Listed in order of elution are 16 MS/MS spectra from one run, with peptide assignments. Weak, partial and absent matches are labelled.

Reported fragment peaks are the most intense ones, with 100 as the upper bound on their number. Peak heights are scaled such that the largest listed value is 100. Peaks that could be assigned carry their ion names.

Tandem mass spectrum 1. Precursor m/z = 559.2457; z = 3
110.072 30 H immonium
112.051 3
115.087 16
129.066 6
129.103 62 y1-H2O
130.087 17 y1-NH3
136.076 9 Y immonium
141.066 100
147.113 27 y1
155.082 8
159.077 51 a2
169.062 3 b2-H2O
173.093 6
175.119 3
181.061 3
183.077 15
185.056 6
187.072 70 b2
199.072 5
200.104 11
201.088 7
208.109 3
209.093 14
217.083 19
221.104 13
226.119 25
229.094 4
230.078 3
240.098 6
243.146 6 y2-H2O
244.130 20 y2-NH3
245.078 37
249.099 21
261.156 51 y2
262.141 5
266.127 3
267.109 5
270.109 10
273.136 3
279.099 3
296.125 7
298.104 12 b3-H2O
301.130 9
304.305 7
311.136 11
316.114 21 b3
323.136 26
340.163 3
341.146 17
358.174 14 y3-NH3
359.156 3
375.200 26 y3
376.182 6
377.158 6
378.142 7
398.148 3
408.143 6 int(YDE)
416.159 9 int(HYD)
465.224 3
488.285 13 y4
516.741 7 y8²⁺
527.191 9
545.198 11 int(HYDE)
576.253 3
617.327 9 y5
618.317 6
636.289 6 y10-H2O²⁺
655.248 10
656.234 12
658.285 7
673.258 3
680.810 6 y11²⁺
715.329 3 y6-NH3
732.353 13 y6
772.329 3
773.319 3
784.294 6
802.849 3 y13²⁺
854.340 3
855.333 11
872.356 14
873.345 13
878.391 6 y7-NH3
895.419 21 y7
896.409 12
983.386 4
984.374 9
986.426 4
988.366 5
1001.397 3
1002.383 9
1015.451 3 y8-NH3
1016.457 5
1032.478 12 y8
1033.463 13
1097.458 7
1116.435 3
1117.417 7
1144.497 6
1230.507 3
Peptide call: ADEAQ(deam)QHYDEINNK
P(correct): 50%
Other possibilities: ADEAQQ(deam)HYDEINNK (45%)

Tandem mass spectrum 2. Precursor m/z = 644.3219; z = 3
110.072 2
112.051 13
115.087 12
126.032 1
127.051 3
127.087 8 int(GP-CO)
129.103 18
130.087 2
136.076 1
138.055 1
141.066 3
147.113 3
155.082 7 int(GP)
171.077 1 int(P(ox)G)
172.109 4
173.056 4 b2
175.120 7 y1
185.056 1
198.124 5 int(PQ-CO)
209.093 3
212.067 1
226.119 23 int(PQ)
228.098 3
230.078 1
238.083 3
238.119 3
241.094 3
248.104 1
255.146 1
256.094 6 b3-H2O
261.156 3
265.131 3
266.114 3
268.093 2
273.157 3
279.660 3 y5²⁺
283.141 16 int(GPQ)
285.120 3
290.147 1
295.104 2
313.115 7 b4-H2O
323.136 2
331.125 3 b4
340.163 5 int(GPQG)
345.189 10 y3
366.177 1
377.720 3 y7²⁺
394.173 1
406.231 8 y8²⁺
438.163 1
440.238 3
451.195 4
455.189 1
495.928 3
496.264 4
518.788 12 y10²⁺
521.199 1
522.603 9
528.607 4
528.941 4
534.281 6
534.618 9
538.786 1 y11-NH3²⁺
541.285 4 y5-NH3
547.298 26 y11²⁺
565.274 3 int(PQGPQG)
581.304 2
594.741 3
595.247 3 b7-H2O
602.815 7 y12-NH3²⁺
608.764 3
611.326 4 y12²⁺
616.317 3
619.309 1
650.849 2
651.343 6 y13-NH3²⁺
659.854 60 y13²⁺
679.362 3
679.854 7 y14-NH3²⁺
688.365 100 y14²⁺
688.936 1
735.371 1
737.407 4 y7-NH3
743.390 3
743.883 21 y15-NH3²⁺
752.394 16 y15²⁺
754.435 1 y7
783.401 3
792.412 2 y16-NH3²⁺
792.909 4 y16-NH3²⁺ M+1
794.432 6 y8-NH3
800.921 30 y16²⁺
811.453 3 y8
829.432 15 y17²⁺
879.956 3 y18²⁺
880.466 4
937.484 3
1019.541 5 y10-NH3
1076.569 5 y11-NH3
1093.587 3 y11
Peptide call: GDTGPQGPQGPQGPVGRP(ox)GR
P(correct): 75%
Other possibilities: none

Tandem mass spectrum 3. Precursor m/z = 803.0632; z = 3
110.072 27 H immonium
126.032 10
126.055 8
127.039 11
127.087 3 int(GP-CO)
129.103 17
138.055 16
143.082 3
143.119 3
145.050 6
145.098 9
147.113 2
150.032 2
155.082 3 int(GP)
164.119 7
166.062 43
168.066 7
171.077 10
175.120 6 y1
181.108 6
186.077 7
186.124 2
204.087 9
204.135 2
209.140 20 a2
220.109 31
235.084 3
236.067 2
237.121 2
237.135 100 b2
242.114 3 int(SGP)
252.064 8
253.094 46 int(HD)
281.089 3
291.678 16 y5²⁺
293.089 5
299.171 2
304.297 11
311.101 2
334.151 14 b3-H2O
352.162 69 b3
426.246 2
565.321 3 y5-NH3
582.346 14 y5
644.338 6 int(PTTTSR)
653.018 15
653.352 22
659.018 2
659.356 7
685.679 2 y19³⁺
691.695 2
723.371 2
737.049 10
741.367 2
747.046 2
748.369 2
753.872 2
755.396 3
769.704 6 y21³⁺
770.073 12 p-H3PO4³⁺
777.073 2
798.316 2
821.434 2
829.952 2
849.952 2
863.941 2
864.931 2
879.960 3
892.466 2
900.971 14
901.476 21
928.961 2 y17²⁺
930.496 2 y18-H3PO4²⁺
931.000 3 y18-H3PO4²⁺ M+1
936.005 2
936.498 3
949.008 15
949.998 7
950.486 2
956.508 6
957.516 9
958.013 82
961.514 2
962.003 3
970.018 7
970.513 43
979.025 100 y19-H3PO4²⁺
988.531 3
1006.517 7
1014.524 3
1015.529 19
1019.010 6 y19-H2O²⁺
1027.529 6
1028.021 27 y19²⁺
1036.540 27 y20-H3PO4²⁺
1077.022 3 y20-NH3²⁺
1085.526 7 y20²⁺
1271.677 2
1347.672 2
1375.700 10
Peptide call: VHDPTTTSRPVSGPPQS(ph)PPRGR selected as M+1
P(correct): 75%
Other possibilities: VHDPTTTSRPVS(ph)GPPQSPPRGR selected as M+1 (5%)

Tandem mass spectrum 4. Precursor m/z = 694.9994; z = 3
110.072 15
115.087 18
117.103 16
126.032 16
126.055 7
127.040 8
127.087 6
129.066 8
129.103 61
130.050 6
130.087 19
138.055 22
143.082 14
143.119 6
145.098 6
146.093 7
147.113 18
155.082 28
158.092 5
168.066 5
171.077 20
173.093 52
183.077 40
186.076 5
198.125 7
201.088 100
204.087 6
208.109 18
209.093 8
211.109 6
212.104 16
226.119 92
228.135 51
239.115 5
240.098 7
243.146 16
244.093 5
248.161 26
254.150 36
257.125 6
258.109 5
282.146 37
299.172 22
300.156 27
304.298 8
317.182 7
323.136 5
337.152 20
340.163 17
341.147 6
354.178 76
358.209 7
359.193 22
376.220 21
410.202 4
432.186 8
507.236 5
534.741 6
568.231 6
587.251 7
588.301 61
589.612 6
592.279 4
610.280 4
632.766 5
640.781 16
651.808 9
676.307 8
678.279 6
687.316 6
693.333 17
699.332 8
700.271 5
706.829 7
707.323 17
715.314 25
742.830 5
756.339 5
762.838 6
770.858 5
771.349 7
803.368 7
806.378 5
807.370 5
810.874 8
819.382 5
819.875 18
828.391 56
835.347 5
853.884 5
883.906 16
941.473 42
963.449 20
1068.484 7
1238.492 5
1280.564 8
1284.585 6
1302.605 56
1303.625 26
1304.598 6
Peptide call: unassigned

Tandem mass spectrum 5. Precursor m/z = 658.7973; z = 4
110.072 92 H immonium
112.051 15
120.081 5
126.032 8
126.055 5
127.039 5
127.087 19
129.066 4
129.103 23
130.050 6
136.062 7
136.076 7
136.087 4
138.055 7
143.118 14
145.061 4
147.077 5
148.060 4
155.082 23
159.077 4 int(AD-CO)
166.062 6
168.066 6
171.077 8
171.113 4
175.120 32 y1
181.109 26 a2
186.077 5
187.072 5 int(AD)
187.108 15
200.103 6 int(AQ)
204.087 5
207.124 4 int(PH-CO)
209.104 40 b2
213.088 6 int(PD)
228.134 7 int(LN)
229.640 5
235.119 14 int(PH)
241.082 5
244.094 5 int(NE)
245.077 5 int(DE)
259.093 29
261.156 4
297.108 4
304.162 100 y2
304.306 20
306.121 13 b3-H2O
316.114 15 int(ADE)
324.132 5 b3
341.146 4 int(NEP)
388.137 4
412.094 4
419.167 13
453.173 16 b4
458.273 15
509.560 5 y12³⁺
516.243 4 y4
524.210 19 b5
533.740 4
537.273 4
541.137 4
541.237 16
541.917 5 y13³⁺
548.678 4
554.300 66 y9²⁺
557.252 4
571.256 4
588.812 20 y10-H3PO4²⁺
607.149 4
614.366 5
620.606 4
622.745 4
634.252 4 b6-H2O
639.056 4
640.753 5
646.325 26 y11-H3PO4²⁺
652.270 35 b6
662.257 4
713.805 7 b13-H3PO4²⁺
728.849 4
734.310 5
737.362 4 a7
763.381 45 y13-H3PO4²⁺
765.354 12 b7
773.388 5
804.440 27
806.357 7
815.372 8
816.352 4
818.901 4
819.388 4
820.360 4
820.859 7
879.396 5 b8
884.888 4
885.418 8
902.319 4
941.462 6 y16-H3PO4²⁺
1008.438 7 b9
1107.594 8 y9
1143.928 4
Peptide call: HADEAQLNEPHDS(ph)PPIQRPDER selected as M+1
P(correct): 99%
Other possibilities: none

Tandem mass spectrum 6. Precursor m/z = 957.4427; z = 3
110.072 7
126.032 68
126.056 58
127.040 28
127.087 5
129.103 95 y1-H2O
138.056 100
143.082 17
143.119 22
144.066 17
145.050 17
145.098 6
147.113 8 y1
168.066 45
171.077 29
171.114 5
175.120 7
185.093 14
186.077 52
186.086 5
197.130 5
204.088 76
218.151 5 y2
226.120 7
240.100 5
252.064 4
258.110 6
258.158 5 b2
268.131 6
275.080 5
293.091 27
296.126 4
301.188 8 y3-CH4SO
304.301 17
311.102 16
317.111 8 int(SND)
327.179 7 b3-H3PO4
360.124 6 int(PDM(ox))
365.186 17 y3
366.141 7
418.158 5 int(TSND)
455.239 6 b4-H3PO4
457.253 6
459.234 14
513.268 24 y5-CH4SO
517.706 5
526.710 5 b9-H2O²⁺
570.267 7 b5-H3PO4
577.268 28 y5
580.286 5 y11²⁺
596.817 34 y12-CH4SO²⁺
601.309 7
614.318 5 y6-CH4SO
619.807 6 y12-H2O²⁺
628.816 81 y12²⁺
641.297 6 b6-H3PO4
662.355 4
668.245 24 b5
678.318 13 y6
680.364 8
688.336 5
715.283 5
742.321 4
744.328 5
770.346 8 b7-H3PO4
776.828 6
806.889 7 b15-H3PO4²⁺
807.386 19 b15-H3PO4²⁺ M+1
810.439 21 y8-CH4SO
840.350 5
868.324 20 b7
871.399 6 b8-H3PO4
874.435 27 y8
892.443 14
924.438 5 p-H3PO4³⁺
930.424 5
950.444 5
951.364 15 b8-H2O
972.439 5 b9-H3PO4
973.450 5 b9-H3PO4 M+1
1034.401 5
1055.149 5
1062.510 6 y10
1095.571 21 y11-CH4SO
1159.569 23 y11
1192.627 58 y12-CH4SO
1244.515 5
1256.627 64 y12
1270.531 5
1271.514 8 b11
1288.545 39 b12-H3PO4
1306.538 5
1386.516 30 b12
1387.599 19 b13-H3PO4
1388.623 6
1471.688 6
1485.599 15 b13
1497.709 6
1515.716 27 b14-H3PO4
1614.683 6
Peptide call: RTS(ph)QDAETTSNDVKPPSTPVTPDM(ox)AK selected as M+1
P(correct): 95%
Other possibilities: RT(ph)SQDAETTSNDVKPPSTPVTPDM(ox)AK selected as M+1 (5%)

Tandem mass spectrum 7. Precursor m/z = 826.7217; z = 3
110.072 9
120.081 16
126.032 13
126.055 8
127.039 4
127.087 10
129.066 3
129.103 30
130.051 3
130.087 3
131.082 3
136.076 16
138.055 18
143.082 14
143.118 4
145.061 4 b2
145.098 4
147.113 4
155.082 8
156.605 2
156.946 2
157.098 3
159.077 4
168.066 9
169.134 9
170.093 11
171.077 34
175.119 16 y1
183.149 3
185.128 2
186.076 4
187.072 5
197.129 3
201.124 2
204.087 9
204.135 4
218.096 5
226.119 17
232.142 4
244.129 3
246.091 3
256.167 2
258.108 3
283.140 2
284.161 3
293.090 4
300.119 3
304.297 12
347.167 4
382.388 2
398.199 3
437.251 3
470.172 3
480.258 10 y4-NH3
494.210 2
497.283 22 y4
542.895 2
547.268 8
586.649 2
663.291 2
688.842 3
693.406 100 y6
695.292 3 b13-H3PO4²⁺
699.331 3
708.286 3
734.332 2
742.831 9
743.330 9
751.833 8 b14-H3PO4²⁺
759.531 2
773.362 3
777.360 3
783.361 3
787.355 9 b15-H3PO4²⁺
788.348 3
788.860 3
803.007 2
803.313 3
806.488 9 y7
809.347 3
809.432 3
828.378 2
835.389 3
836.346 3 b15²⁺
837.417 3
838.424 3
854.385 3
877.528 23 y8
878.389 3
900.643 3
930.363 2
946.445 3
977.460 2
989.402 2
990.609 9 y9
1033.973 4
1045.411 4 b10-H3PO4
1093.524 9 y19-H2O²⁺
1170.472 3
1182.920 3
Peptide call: SGEDS(ph)TDKQDTDKLAIPVPPQR selected as M+1
P(correct): 45%
Other possibilities: SGEDST(ph)DKQDTDKLAIPVPPQR selected as M+1 (20%); S(ph)GEDSTDKQDTDKLAIPVPPQR selected as M+1 (20%); SGEDSTDKQDT(ph)DKLAIPVPPQR selected as M+1 (5%)

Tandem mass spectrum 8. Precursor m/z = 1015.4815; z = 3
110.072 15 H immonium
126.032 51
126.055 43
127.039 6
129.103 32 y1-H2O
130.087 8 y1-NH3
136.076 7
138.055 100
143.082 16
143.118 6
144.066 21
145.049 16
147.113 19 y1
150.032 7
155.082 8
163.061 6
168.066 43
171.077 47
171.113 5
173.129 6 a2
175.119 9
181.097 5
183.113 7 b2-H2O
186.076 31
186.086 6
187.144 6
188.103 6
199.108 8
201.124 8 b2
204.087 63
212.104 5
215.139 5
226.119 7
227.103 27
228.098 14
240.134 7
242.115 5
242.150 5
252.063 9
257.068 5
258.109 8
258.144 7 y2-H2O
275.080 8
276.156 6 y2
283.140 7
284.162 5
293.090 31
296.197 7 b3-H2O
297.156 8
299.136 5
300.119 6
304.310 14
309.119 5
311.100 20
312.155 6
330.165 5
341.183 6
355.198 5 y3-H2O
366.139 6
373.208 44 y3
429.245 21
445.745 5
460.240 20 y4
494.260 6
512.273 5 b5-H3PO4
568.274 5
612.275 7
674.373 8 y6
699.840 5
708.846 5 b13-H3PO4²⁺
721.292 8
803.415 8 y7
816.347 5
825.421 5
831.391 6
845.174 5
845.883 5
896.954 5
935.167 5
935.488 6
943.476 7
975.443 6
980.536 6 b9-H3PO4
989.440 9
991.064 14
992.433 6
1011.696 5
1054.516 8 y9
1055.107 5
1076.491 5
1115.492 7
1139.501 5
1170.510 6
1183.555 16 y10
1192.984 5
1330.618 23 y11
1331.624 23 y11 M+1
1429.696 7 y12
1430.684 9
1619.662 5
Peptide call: VTLDT(ph)PDKKPTS(ph)AVVFENHETLSPEK selected as M+2
P(correct): 45%
Other possibilities: VTLDT(ph)PDKKPT(ph)SAVVFENHETLSPEK selected as M+2 (35%); VTLDTPDKKPT(ph)S(ph)AVVFENHETLSPEK selected as M+2 (15%)

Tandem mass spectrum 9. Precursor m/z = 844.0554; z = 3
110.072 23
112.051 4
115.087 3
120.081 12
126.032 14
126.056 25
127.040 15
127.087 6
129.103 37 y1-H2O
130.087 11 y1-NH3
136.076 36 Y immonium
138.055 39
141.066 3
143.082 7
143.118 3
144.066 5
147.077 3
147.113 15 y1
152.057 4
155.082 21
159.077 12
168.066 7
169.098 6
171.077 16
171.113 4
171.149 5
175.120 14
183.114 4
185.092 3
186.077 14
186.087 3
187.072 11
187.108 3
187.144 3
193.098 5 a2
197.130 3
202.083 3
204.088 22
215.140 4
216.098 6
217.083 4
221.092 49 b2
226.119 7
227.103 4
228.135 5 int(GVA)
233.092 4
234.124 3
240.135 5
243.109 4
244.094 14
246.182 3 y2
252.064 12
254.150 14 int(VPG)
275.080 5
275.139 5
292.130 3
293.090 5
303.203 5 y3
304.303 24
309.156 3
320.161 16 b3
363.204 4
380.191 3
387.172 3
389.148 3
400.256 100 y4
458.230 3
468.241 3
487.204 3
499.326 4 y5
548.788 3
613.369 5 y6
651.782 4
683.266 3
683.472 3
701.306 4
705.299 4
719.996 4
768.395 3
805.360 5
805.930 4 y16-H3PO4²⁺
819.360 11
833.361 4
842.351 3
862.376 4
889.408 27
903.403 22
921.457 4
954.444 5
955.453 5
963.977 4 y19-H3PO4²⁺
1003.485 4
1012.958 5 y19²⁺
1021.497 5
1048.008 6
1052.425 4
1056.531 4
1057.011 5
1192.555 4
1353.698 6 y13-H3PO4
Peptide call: YGVANSNDSGIGEKES(ph)LDNVPGVK selected as M+1
P(correct): 90%
Other possibilities: none

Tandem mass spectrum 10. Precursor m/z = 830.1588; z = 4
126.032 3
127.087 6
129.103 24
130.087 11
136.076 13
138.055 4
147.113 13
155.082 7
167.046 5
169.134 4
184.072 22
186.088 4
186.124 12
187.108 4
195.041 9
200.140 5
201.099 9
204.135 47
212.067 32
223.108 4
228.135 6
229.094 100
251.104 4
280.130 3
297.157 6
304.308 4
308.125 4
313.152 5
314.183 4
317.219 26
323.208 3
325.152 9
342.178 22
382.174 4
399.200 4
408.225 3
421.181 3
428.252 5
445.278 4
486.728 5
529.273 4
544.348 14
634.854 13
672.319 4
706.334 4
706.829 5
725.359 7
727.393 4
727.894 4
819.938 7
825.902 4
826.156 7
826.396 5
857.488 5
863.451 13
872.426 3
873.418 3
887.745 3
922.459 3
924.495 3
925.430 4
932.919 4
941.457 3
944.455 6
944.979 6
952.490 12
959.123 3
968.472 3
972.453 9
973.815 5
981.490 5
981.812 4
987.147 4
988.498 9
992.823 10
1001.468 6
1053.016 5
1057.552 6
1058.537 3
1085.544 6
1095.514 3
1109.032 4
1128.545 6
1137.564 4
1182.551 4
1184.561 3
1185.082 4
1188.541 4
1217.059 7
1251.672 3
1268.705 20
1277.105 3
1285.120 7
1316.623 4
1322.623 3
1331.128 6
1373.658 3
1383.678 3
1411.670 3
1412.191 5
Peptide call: unknown

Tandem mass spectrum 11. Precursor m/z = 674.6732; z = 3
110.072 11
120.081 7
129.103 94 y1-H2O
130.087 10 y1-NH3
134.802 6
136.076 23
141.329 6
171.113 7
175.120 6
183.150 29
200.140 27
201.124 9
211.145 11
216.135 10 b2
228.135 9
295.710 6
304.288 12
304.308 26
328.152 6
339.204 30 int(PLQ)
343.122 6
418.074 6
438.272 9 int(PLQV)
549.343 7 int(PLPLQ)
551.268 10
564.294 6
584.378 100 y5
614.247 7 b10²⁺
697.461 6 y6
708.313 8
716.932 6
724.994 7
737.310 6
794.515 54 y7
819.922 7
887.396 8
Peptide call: KSPS(ph)KDEDM(ox)LPLPLQVK selected as M+1
P(correct): 55%
Other possibilities: KS(ph)PSKDEDM(ox)LPLPLQVK selected as M+1 (25%); KSP(ox)S(ph)KDEDMLPLPLQVK selected as M+1 (10%)

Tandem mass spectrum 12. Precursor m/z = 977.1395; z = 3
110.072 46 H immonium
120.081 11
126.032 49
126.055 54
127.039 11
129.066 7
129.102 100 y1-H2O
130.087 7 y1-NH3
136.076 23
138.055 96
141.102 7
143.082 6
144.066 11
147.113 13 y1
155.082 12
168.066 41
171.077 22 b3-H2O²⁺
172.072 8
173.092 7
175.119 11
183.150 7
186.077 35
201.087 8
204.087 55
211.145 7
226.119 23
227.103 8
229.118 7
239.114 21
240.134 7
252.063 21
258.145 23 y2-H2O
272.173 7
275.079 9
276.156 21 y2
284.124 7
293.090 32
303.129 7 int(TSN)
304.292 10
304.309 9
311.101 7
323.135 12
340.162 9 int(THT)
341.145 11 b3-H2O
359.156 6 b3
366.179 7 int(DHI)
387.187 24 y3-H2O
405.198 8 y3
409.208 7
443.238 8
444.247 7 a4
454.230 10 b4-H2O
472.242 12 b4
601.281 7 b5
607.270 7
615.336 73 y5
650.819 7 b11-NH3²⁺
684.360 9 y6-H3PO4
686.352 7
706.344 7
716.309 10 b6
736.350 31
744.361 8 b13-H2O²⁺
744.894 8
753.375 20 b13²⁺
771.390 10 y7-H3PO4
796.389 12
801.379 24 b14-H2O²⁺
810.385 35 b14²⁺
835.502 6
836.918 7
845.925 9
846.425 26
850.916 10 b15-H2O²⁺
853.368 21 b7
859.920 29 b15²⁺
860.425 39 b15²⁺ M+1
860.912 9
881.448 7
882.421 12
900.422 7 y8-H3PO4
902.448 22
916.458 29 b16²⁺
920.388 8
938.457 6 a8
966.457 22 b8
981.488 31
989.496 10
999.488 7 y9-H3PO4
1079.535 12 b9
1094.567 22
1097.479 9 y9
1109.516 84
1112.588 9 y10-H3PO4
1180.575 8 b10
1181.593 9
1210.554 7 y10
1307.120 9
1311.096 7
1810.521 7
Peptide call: DDKIEDHIITHTSNVIVESS(ph)PLEEK selected as M+1
P(correct): 75%
Other possibilities: DDKIEDHIITHTSNVIVES(ph)SPLEEK selected as M+1 (25%)

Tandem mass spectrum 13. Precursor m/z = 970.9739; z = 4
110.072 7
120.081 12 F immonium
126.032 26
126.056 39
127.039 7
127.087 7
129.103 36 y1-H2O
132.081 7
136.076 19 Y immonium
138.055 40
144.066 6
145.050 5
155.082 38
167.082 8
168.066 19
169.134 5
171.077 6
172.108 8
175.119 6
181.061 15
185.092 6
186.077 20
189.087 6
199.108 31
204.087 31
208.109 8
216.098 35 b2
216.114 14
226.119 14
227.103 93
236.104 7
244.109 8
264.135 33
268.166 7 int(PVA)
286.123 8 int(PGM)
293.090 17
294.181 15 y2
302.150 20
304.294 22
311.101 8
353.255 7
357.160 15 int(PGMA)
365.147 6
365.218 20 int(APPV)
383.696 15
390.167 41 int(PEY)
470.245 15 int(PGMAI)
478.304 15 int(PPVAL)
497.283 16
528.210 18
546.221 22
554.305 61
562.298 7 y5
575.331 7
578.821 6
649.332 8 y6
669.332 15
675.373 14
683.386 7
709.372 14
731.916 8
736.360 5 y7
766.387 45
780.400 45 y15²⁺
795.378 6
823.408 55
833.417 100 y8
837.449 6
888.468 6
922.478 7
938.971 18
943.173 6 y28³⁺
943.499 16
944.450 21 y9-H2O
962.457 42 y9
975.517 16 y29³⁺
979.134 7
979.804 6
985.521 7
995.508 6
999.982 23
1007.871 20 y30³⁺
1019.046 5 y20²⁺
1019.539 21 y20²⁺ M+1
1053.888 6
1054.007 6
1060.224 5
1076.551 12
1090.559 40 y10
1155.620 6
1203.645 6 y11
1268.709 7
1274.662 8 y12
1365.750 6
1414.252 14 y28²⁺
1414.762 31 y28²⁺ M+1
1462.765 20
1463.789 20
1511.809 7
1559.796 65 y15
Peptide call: SQPEYSS(ph)PPPPSRPGQAPPVALPGMAIKEPSSGPNFK selected as M+1
P(correct): 65%
Other possibilities: SQPEYS(ph)SPPPPSRPGQAPPVALPGMAIKEPSSGPNFK selected as M+1 (20%); SQPEY(ph)SSPPPPSRPGQAPPVALPGMAIKEPSSGPNFK selected as M+1 (5%)

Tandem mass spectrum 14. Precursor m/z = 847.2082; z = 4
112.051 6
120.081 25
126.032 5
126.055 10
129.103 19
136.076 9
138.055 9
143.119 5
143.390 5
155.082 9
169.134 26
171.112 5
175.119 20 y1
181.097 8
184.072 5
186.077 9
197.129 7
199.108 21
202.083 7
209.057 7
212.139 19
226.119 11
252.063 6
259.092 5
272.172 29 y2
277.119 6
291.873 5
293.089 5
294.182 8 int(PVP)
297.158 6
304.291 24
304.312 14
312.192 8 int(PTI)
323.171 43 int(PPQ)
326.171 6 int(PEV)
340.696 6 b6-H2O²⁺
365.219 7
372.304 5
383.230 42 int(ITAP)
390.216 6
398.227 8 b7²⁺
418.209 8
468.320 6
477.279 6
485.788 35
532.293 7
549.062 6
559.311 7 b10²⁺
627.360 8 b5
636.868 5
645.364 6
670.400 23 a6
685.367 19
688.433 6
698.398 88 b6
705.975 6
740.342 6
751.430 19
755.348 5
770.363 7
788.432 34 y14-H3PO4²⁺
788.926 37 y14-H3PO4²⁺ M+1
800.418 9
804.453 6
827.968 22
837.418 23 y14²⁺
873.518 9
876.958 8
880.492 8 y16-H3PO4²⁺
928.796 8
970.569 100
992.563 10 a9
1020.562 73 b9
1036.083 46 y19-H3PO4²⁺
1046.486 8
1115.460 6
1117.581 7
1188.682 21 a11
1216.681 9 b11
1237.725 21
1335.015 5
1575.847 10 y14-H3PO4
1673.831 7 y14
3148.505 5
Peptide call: RQQITAPPQPVPTIAIPEVTEEIPARLS(ph)PR selected as M+1
P(correct): 70%
Other possibilities: RQQITAPPQPVPTIAIPEVT(ph)EEIPARLSPR selected as M+1 (20%)

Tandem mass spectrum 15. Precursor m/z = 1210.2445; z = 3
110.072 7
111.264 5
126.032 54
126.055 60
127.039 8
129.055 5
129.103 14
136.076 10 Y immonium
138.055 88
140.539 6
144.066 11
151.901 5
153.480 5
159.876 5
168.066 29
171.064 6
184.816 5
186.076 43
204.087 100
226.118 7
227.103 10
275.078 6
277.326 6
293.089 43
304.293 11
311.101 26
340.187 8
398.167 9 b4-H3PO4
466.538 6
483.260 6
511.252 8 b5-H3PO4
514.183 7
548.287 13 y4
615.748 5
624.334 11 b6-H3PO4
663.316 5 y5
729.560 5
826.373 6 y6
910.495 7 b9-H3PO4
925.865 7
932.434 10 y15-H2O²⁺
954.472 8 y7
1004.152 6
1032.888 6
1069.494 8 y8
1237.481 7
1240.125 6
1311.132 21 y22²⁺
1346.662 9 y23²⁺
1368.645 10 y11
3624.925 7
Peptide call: AS(ph)QELLSKAPEIDSVVQ(deam)QQQALDDKYDELMR
P(correct): 25%
Other possibilities: AS(ph)QELLSKAPEIDSVVQQQQ(deam)ALDDKYDELMR (20%); AS(ph)QELLSKAPEIDSVVQQ(deam)QQALDDKYDELMR (20%); AS(ph)QELLSKAPEIDSVVQQQ(deam)QALDDKYDELMR (20%)

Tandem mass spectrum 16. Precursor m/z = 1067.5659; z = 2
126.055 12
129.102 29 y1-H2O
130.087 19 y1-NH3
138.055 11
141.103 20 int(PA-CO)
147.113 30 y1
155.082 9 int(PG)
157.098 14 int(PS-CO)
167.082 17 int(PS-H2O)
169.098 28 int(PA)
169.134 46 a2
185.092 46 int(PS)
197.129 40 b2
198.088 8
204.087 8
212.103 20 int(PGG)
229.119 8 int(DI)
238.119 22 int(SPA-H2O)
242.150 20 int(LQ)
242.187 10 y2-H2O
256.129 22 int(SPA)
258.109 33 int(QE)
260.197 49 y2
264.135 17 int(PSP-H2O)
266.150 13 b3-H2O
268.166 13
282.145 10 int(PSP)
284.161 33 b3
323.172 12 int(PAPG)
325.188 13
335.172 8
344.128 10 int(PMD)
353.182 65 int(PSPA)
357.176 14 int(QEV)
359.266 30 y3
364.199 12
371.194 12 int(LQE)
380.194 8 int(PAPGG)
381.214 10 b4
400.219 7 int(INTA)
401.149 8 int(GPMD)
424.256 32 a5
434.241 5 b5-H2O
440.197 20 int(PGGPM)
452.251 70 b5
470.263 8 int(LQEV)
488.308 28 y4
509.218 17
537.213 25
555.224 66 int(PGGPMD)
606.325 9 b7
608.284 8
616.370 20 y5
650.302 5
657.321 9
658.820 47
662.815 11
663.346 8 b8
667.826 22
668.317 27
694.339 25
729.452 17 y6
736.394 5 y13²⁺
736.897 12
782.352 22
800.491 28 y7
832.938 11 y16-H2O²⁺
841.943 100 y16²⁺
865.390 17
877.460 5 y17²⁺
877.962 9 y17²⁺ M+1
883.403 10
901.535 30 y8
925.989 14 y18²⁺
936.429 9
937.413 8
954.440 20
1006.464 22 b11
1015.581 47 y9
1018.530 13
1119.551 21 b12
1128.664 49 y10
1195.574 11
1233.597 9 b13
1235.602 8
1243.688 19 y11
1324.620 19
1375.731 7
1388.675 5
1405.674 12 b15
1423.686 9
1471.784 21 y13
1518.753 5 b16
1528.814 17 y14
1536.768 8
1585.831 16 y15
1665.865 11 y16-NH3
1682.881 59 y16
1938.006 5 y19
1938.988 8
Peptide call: VPSPAPGGPMDINTALQEVLK
P(correct): 99%
Other possibilities: none
Precursor mass error: +1.5 ppm

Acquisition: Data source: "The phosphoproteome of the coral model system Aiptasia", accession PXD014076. Sampled organism(s): Exaiptasia diaphana. Urea lysis, FASP trypsin/Lys-C digestion, high pH reversed-phase fractionation, TiO2 phosphopeptide enrichment, nanoLC on C18 with Q Exactive HF (DDA) or Orbitrap Fusion Lumos (DIA). enzyme=trypsin. How were the ions fragmented? By HCD.